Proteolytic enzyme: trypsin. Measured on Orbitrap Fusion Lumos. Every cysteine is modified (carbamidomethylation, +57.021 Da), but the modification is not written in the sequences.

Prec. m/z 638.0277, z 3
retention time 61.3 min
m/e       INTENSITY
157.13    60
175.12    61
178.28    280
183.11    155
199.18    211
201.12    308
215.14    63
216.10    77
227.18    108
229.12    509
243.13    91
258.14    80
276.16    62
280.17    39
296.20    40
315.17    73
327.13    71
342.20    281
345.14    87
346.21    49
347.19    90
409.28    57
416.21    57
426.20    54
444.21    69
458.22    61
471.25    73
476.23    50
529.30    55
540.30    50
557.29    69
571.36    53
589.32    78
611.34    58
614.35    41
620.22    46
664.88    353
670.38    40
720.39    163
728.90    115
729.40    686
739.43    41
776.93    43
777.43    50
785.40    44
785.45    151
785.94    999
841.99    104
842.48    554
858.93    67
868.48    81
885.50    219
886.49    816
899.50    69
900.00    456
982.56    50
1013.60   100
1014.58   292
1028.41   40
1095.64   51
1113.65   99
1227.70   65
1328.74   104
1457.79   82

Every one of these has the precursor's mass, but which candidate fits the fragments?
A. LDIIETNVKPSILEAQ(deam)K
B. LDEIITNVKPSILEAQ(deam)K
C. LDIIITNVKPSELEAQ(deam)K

Choice A (LDIIETNVKPSILEAQ(deam)K). Matches among the b and y ions: 18 for A, 15 for B and 11 for C.

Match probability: 99%
Assignments:
199.18 internal II-CO
201.12 a2
215.14 internal IE-CO
216.10 internal TN
227.18 internal II
229.12 b2
243.13 internal IE
258.14 y2-H2O
276.16 y2
315.17 internal TNV
327.13 internal ETN-H2O
342.20 b3
345.14 internal ETN
347.19 y3
444.21 internal ETNV
458.22 y4-H2O
471.25 internal DIIE
476.23 y4
540.30 internal PSILE
589.32 y5
611.34 internal PSILEA
614.35 y11²⁺
664.88 y12²⁺
720.39 y13-H2O²⁺
729.40 y13²⁺
776.93 y14-H2O²⁺
777.43 y14-NH3²⁺
785.94 y14²⁺
842.48 y15²⁺
868.48 y8-H2O
886.49 y8
900.00 y16²⁺
1014.58 y9
1095.64 y10-H2O
1113.65 y10
1227.70 y11
1328.74 y12
1457.79 y13